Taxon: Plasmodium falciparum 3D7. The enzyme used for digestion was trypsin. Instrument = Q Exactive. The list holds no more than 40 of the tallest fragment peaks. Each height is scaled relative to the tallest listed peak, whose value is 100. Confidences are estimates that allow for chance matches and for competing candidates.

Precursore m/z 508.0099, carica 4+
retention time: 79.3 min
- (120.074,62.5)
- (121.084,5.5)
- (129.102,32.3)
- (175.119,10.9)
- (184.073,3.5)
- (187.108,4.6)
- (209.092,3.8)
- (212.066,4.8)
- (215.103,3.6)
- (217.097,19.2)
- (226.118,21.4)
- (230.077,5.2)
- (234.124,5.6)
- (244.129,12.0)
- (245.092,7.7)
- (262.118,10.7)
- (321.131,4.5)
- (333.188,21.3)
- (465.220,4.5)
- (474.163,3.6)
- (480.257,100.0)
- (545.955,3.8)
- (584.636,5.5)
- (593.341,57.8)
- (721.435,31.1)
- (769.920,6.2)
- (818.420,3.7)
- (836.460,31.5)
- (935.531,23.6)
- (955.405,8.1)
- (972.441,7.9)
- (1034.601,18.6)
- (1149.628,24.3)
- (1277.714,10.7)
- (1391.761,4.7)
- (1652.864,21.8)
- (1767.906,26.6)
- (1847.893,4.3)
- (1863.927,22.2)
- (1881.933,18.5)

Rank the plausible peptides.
{"FNNNFDKDVVDKIFSAR": "95%"}

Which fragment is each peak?
175.12 y1; 333.19 y3; 480.26 y4; 593.34 y5; 721.44 y6; 836.46 y7; 935.53 y8; 1034.60 y9; 1149.63 y10; 1277.71 y11; 1767.91 y15; 1881.93 y16; 262.12 b2; 1863.93 y16-H2O; 245.09 b2-NH3; 234.12 a2; 187.11 int(DV-CO); 215.10 int(DV); 244.13 int(DK)

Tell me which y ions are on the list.
y1, y3, y4, y5, y6, y7, y8, y9, y10, y11, y15 and y16.

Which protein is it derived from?
Merozoite surface protein 1 (gp190/ MSA1/ MSP1/ PMMSA, Q25922), residues 521 to 537; number of other genes with the same peptide: 5.

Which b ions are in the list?
b2.

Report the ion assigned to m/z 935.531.
You are looking at y8 at m/z 935.531, which corresponds to the last 8 residues (VDKIFSAR), charge 1+.